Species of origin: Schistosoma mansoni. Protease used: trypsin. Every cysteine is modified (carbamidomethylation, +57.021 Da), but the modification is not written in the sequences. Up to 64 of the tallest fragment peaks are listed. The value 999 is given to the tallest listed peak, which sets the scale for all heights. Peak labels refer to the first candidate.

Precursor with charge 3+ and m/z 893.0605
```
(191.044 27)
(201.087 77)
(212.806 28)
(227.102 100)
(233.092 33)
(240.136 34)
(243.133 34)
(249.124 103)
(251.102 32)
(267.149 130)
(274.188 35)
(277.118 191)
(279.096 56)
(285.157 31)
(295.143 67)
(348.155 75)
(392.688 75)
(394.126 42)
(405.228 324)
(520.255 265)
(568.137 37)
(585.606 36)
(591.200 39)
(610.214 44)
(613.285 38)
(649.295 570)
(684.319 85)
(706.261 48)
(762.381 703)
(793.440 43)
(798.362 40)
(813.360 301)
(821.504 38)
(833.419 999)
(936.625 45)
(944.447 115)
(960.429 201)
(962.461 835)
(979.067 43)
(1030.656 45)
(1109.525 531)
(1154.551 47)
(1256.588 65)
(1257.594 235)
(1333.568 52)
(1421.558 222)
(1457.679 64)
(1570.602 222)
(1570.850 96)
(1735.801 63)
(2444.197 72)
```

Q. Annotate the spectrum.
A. 274.188 (y2 +VR), 405.228 (y3 +M), 520.255 (y4 +D), 649.295 (y5 +E), 762.381 (y6 +I), 833.419 (y7 +A), 962.461 (y8 +E), 1109.525 (y9 +F), 1256.588 (y10 +F), 279.096 (b2 +YD), 394.126 (b3 +D), 706.261 (b6 +TNP), 1421.558 (b12), 944.447 (y8-H2O), 684.319 (y11-H2O(2+)), 591.200 (b5-H2O), 251.102 (a2), 201.087 (internal-EA), 227.102 (internal-PE), 243.133 (internal-IE), 249.124 (internal-EF-CO), 267.149 (internal-FF-CO), 277.118 (internal-EF), 295.143 (internal-FF), 348.155 (internal-AEF), 613.285 (internal-PEKEE)

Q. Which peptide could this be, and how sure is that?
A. YDDTNPEKEEAEFFEAIEDMVR
Estimated confidence: 0.99

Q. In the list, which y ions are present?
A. y2, y3, y4, y5, y6, y7, y8, y9 and y10.

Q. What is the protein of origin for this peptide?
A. glutamine--tRNA ligase (A0A5K4FFE7), residues 87 to 108; the same sequence is also encoded elsewhere (other genes: 1).

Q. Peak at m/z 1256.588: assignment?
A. That's y10 at m/z 1256.588, in other words the last 10 residues (FFEAIEDMVR), charge 1+.